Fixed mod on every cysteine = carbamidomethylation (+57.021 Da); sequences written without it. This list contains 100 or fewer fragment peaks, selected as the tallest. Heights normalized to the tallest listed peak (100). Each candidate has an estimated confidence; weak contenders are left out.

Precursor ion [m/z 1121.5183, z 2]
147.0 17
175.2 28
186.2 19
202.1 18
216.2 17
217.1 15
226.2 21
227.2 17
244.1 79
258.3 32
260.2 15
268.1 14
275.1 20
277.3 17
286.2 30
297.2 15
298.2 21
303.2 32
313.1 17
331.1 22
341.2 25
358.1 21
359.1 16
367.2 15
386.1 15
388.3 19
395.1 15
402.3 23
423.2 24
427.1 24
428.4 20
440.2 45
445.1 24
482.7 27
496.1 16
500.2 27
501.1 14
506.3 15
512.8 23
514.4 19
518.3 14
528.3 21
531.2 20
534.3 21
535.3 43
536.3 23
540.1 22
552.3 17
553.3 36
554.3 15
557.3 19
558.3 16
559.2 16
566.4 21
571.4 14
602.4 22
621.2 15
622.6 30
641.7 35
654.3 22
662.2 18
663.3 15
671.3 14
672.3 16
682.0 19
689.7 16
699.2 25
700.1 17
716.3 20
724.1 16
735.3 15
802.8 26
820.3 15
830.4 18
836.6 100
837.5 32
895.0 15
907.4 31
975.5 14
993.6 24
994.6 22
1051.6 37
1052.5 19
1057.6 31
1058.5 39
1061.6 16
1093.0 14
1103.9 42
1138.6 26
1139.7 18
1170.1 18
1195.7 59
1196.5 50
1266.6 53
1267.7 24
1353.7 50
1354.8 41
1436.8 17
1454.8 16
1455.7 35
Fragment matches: y1 = 175.2, a2 = 216.2, b2 = 244.1, y2-NH3 = 286.2, y2 = 303.2, b3-NH3 = 341.2, b3 = 358.1, y3-NH3 = 423.2, b4-H2O = 427.1, y3 = 440.2, b4 = 445.1, y4-H2O = 535.3, y4 = 553.3, y4 isotope = 554.3, y7 = 836.6, y7 isotope = 837.5, y8 = 907.4, y9 = 994.6, y10 = 1051.6, y10 isotope = 1052.5, y11 = 1138.6, y11 isotope = 1139.7, y12 = 1195.7, y12 isotope = 1196.5, y13 = 1266.6, y13 isotope = 1267.7, y14 = 1353.7, y14 isotope = 1354.8, y15 = 1454.8
Top candidate: NENSEVDTSAGSGSAPSVLHQR
Confidence: very high
Close rivals: n/a
Mods: none; Chemical formula: C89H144N30O38; Calculated mass: 2241.0258 Da; Precursor mass error: -1.7 ppm; Cleavages seen: 16 of 21; Taxon: Homo sapiens; Order taken from the database: N1-E2, E5-D7, P16-V18

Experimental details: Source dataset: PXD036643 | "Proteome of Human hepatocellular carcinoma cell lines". The sample originates from Homo sapiens. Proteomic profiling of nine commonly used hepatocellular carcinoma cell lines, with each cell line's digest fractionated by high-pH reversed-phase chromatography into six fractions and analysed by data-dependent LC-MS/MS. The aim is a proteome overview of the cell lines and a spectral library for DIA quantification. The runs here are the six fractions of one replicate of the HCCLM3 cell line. Experimental condition: run type: fraction series; strain: HCCLM3; material: cultured cells; health: hepatocellular carcinoma; medium: DMEM with 10% fetal bovine serum; extract: whole-cell lysate tryptic peptides, high-pH reversed-phase fractionated; fraction: 2. Proteins were digested with trypsin. Acquired on Q Exactive HF with HCD. Fragment masses are of low resolution, good to about 0.5 m/z.